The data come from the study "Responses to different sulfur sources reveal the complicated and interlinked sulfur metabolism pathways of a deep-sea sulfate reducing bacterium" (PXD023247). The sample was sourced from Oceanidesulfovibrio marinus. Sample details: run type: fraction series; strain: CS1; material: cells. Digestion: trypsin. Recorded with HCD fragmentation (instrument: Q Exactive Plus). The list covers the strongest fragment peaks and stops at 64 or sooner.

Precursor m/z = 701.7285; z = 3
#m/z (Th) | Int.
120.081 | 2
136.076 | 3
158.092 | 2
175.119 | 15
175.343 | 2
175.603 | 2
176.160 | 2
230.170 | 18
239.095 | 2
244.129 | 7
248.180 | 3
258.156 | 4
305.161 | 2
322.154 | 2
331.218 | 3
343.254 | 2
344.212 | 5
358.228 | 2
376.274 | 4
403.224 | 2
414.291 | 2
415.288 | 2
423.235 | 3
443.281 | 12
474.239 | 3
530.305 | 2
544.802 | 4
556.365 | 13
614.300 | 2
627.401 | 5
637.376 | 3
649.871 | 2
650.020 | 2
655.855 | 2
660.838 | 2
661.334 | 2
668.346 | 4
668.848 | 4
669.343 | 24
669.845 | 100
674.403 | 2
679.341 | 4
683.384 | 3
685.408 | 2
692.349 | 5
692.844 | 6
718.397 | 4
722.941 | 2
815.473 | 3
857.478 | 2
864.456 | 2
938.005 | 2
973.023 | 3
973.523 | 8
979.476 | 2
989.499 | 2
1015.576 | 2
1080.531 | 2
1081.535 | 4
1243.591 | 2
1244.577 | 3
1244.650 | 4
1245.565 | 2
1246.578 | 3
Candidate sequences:
- (tmt)-EDGEAK(tmt)PLHYEK(tmt): 90%
PTMs: a TMT 6/10/11-plex tag on the N-terminus, a TMT 6/10/11-plex tag on K6 and a TMT 6/10/11-plex tag on K12
Share of listed intensity explained: 14%
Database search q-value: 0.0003
Measured neutral mass: 2102.164 Da
Fragment annotation: y1 at 376.274, y4(2+) at 403.224, y6 at 1015.576, y10(2+) at 815.473, b2 at 474.239, b6(2+) at 544.802, b8(2+) at 649.871, b9(2+) at 718.397, b11(2+) at 864.456, a1 at 331.218, imm(Y) at 136.076, tag ion at 230.170